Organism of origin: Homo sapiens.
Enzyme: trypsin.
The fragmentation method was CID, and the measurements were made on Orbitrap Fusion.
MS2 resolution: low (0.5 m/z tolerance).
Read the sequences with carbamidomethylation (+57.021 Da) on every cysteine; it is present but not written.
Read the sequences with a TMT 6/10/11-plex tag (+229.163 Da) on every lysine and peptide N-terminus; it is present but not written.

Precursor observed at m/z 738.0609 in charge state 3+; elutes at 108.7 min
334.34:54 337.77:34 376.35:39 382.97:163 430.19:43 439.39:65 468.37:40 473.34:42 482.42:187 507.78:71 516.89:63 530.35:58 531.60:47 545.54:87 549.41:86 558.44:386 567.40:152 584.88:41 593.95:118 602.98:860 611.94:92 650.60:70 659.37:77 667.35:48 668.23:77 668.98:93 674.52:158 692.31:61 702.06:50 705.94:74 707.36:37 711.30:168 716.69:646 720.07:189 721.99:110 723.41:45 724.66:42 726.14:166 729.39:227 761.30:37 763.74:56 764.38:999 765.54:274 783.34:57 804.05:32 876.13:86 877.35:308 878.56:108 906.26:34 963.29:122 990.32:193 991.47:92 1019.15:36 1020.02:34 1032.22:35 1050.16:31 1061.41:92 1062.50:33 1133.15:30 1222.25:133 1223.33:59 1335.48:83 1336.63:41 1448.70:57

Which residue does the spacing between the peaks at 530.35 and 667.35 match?
gap=137.00; residue=histidine (H); residue mass=137.06

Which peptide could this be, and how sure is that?
* DSLESDSSTAIIPHELIR | high

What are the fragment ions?
382.97 (y6++ or y3-H2O+), 530.35 (y4+), 567.40 (b9-H2O++), 602.98 (b10-H2O++), 611.94 (b10++), 667.35 (y5+), 668.23 (b11++), 668.98 (y12++), 724.66 (b12++), 726.14 (y13++), 761.30 (b5+), 764.38 (y6+), 765.54 (y6+ M+1), 876.13 (b6+), 877.35 (y7+), 906.26 (b15++), 963.29 (b7+), 990.32 (y8+), 991.47 (y8+ M+1), 1032.22 (b8-H2O+), 1050.16 (b8+), 1061.41 (y9+), 1062.50 (y9+ M+1), 1222.25 (b10+), 1223.33 (b10+ M+1), 1335.48 (b11+), 1448.70 (b12+)

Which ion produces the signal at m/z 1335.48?
The peak at m/z 1335.48 comes from b11+, that is, the first 11 residues (DSLESDSSTAI), charge 1+.